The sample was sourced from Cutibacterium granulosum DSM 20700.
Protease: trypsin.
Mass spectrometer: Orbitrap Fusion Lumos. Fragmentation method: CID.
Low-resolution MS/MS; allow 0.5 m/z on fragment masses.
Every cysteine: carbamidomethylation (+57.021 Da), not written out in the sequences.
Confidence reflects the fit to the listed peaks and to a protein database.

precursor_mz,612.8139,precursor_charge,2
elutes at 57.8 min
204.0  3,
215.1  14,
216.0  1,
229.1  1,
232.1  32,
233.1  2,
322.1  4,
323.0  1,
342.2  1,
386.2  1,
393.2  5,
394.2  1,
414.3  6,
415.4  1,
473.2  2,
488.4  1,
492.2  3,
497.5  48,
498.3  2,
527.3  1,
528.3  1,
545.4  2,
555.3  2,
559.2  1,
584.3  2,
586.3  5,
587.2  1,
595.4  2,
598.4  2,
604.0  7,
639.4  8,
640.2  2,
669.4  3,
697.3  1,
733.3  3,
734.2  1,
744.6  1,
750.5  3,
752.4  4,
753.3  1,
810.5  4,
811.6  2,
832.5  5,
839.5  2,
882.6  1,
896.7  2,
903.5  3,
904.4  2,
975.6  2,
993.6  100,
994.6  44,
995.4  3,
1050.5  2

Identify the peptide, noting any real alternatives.
#1 ACPGSLFVAFR 99%

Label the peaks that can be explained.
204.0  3 a2,
215.1  14 b2-NH3,
216.0  1 none,
229.1  1 none,
232.1  32 b2,
233.1  2 none,
322.1  4 y2,
323.0  1 none,
342.2  1 none,
386.2  1 none,
393.2  5 y3,
394.2  1 y3+i,
414.3  6 none,
415.4  1 none,
473.2  2 none,
488.4  1 none,
492.2  3 y4,
497.5  48 y9^2,
498.3  2 none,
527.3  1 none,
528.3  1 none,
545.4  2 none,
555.3  2 none,
559.2  1 none,
584.3  2 none,
586.3  5 b6,
587.2  1 b6+i,
595.4  2 none,
598.4  2 none,
604.0  7 parent-H2O^2,
639.4  8 y5,
640.2  2 y5+i,
669.4  3 none,
697.3  1 none,
733.3  3 b7,
734.2  1 b7+i,
744.6  1 none,
750.5  3 none,
752.4  4 y6,
753.3  1 y6+i,
810.5  4 none,
811.6  2 none,
832.5  5 b8,
839.5  2 none,
882.6  1 none,
896.7  2 y8,
903.5  3 b9,
904.4  2 b9+i,
975.6  2 none,
993.6  100 y9,
994.6  44 y9+i,
995.4  3 none,
1050.5  2 none

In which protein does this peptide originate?
UDP-N-acetylmuramoyl-tripeptide--D-alanyl-D-alanine ligase (H641_06528, U1EWT3), residues 2 to 12.